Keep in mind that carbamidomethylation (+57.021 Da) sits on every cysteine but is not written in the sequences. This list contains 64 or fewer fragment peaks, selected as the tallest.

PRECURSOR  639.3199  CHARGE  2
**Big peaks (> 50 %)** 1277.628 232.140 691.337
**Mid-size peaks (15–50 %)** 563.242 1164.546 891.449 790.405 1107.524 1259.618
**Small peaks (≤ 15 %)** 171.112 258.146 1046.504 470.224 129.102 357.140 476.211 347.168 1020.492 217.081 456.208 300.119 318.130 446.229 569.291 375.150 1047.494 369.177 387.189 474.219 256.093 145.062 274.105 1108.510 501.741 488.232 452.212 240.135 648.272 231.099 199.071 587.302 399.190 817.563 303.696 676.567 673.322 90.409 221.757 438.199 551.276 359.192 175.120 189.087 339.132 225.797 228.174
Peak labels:
175.12 y1
232.14 y2
347.17 y3
476.21 y4
563.24 y5
691.34 y6
790.41 y7
891.45 y8
446.23 y8^2
1020.49 y9
1107.52 y10
1164.55 y11
171.11 b2
258.15 b3
387.19 b4
488.23 b5
587.30 b6
1046.50 b10
673.32 y6-H2O
501.74 y9-H2O^2
240.14 b3-H2O
369.18 b4-H2O
470.22 b5-H2O
569.29 b6-H2O
359.19 a4
1277.63 parent
145.06 int(GS)
189.09 int(SE-CO)
199.07 int(SE-H2O)
217.08 int(SE)
231.10 int(ET)
256.09 int(GSE-H2O)
274.11 int(GSE)
300.12 int(SET-H2O)
318.13 int(SET)
375.15 int(GSET)
Rank 1: IGSETVKSEDGR
Conf.: 0.99
Mods: none
Formula: C51H88N16O22
Precursor mass error: -0.5 ppm
Intensity explained: 89%
Backbone bonds with an ion: 11 of 11
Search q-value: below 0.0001
Taxon: Nitrososphaera viennensis
Neutral mass: 1276.625 Da

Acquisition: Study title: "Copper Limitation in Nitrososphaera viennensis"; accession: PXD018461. Species sampled: Nitrososphaera viennensis EN76. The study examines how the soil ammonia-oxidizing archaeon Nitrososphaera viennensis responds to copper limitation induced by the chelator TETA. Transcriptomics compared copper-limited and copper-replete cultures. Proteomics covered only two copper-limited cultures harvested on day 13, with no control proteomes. Conditions of this sample: strain: EN76; material: cells; treatment: copper limitation (TETA chelator); time: 13 days; extract: TRIzol protein extract. Proteolytic enzyme: trypsin. For these measurements the instrument was Q Exactive Plus. The peak lists were processed by MaxQuant, which moves fragments of known charge to their 1+ m/z.